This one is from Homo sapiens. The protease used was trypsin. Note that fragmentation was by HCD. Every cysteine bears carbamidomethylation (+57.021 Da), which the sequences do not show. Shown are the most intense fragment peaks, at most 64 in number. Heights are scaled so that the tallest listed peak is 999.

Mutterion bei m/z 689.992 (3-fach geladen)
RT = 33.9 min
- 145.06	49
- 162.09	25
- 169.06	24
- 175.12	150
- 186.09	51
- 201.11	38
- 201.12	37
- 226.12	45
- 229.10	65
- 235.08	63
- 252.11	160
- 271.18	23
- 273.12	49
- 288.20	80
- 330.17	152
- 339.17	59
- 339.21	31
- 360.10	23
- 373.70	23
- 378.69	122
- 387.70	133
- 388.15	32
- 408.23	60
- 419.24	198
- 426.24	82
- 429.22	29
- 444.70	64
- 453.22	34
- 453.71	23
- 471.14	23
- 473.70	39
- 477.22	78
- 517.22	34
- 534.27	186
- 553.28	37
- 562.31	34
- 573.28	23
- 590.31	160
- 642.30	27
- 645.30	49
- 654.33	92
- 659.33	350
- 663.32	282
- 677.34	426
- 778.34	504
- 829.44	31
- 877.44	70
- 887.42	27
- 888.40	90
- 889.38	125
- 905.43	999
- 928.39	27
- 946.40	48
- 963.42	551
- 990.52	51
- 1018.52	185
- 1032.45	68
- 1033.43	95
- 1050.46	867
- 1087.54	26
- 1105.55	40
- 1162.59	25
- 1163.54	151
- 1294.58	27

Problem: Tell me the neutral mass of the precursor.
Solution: 2066.954 Da, from (m/z − 1.00728) × 3.

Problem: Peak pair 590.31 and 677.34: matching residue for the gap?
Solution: A gap of 87.03 fits serine (S), residue mass 87.03.

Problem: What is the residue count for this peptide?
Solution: A total of 18 residues.

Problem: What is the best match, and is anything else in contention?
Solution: NHPQLSPMISGQDEDMLR (almost certain, 99%)

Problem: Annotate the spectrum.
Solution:
- 145.06: internal-SG
- 175.12: y1
- 186.09: internal-GQ
- 201.11: internal-PM-CO
- 201.12: internal-LS
- 226.12: internal-PQ
- 229.10: internal-PM
- 235.08: b2-NH3
- 252.11: b2
- 271.18: y2-NH3
- 273.12: internal-SGQ
- 288.20: y2
- 330.17: b6-H2O²⁺
- 339.17: b6²⁺
- 339.21: internal-PQL
- 360.10: internal-DED
- 378.69: b7-H2O²⁺
- 387.70: b7²⁺
- 388.15: internal-SGQD
- 419.24: y3
- 426.24: internal-PQLS
- 429.22: internal-LSPM
- 453.22: b8²⁺
- 453.71: y7²⁺
- 473.70: y8-NH3²⁺
- 477.22: b4
- 517.22: y9-NH3²⁺
- 534.27: y4
- 553.28: b10²⁺
- 562.31: a5
- 573.28: b5-NH3
- 590.31: b5
- 645.30: y5-H2O
- 654.33: internal-PQLSPM
- 659.33: b6-H2O
- 663.32: y5
- 677.34: b6
- 778.34: y6
- 877.44: a8
- 887.42: b8-H2O
- 888.40: b8-NH3
- 889.38: y7-NH3
- 905.43: b8
- 946.40: y8-NH3
- 963.42: y8
- 990.52: a9
- 1018.52: b9
- 1032.45: y9-H2O
- 1033.43: y9-NH3
- 1050.46: y9
- 1087.54: b10-H2O
- 1105.55: b10
- 1163.54: y10
- 1294.58: y11

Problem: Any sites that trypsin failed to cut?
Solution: The peptide contains none.